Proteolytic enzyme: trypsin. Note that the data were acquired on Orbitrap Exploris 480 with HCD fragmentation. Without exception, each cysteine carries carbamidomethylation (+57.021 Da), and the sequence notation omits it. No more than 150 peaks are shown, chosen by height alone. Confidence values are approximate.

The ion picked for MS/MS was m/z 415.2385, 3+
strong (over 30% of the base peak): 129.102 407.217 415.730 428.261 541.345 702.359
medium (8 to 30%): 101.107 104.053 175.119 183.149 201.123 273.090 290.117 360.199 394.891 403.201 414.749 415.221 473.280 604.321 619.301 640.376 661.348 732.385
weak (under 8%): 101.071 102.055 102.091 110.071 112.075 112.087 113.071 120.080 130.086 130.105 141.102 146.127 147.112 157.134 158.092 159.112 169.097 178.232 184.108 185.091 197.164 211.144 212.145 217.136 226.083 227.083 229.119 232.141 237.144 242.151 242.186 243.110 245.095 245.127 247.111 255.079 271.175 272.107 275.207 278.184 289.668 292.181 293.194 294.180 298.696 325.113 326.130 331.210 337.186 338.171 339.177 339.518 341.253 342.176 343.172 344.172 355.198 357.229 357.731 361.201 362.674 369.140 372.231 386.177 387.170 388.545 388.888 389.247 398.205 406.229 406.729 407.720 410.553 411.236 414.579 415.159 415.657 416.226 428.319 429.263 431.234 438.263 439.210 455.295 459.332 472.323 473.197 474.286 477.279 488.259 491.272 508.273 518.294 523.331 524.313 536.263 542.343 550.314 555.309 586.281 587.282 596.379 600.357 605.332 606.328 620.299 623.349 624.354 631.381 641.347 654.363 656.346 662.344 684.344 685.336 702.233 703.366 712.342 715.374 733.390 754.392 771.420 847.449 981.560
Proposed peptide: KLVNQGMIQGR
Estimated probability: 0.90
PTMs: none
Chemical formula: C52H94N18O15S
Precursor mass error: +5.6 ppm
Intensity explained: 17%
Backbone bonds with an ion: 9 of 10
Matched peaks: 175.119 (y1), 232.141 (y2), 360.199 (y3), 473.280 (y4), 237.144 (y4++), 604.321 (y5), 661.348 (y6), 242.186 (b2), 341.253 (b3), 455.295 (b4), 292.181 (b5++), 640.376 (b6), 771.420 (b7), 158.092 (y1-NH3), 343.172 (y3-NH3), 438.263 (b4-NH3), 623.349 (b6-NH3), 754.392 (b7-NH3), 101.107 (a1), 101.071 (imm(Q)), 104.053 (imm(M)), 112.087 (imm(R-NH3)), 344.172 (y3-NH3 isotope), 361.201 (y3 isotope), 474.286 (y4 isotope), 624.354 (b6-NH3 isotope)